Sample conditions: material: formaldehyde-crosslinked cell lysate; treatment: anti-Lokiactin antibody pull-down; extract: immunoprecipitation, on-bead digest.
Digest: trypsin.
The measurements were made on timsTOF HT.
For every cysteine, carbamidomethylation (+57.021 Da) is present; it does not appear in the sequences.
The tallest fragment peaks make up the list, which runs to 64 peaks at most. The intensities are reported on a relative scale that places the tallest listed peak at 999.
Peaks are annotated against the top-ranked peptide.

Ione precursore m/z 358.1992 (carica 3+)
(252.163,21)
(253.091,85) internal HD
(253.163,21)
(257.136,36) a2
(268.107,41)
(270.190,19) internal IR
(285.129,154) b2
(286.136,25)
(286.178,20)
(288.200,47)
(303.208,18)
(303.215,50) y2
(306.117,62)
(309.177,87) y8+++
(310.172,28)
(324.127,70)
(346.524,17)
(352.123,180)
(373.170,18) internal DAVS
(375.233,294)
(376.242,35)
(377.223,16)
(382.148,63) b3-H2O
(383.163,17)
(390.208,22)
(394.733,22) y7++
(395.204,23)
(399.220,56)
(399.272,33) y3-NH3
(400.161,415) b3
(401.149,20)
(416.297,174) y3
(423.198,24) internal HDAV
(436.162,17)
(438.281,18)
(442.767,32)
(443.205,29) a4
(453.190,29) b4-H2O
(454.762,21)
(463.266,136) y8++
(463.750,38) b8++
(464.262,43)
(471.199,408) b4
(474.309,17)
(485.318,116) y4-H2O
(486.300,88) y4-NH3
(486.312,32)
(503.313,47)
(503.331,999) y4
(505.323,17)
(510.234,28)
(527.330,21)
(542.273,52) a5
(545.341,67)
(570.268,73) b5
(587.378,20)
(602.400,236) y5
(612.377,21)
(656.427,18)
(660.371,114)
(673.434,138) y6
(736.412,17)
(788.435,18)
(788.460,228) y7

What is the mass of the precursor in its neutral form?
The expression (m/z − 1.00728) × 3 evaluates to 1071.576 Da.

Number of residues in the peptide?
Number of residues: 9.

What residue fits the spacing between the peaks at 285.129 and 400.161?
The separation is 115.032, consistent with aspartate (D) at residue mass 115.027.

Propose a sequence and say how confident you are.
FHDAVSIRK [confident, 99%]